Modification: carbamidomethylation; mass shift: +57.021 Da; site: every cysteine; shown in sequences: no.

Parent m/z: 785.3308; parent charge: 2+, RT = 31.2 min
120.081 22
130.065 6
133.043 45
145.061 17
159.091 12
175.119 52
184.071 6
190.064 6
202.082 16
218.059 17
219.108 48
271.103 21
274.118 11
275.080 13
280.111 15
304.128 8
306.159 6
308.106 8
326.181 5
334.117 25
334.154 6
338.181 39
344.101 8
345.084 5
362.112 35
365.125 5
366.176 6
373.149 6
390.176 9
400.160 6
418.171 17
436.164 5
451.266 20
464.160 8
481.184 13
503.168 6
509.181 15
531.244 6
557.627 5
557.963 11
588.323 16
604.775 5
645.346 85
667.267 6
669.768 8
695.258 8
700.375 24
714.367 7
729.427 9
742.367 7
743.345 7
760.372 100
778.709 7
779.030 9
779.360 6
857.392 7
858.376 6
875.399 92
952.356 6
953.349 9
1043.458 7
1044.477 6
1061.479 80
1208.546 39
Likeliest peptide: SGGCFWDN(+0.98)GHLYR [confident, 99%]
Theoretical neutral mass: 1568.6467 Da
Mass error: +0.2 ppm
Share of listed intensity explained: 75%
Backbone bonds with an ion: 11 of 12
From protein: Phosphoinositide-3-kinase-interacting protein 1 (PIK3IP1, Q96FE7)
Residues: 22-34
Observed mass: 1568.647 Da
Order not fixed by the main ion series: S1-G2
Fragment annotation: y6 = 760.372, y7 = 875.399, y5 = 645.346, y8 = 1061.479, y1 = 175.119, immonium C(cam) = 133.043, y2 = 338.181, y9 = 1208.546, b4 = 362.112, a4 = 334.117, immonium F = 120.081, y3 = 451.266, int(GC) = 218.059, b2 = 145.061, y4 = 588.323, b3 = 202.082, b5 = 509.181, int(CF-CO) = 280.111, int(GGC) = 275.080, a5 = 481.184, immonium W = 159.091, int(CF) = 308.106, b6 = 695.258, b4-H2O = 344.101, y8-H2O = 1043.458, y7-H2O = 857.392, y6-NH3 = 743.345, a6 = 667.267, y8 2+ = 531.244, int(GC-CO) = 190.064, y7-NH3 = 858.376, int(FW) = 334.154, b3-H2O = 184.071, int(FW-CO) = 306.159, int(GCF) = 365.125, y9 2+ = 604.775

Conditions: Biological source: Homo sapiens. Conditions of this sample: material: urine; clinical group: healthy; extract: protein fraction (ultrafiltration retentate, digested); fraction: fraction 7-9; method: LC-MS/MS, Q Exactive. The experiment used HCD for fragmentation.